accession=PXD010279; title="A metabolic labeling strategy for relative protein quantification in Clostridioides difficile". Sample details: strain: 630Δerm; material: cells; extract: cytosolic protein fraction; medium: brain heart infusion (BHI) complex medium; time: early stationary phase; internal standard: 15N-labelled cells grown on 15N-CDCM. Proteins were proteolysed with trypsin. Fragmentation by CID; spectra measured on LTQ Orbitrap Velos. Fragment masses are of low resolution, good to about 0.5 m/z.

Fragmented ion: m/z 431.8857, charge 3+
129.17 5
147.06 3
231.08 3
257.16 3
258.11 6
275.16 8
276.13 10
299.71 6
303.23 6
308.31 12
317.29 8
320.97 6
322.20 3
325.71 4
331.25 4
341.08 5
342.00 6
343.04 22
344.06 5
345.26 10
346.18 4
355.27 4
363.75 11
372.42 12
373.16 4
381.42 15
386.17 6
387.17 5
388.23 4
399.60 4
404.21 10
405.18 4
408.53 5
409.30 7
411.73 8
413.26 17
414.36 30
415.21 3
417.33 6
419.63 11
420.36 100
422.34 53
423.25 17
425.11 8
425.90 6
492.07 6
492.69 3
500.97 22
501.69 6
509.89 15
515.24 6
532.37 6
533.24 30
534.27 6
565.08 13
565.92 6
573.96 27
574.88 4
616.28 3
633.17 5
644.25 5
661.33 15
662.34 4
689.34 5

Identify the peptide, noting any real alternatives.
FKQQTQEEQK, 0.99

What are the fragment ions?
147.06 -> y1, 275.16 -> y2, 533.24 -> y4, 661.33 -> y5, 331.25 -> y5^2+, 509.89 -> y8^2+, 573.96 -> y9^2+, 276.13 -> b2, 532.37 -> b4, 381.42 -> b6^2+, 257.16 -> y2-18, 308.31 -> b5-18^2+, 404.21 -> y3 or b3, 534.27 -> y4 isotope, 662.34 -> y5 isotope

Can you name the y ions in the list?
y1, y2, y4, y5, y8 and y9.

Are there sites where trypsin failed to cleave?
Missed cleavages: 1; C-terminal to K2.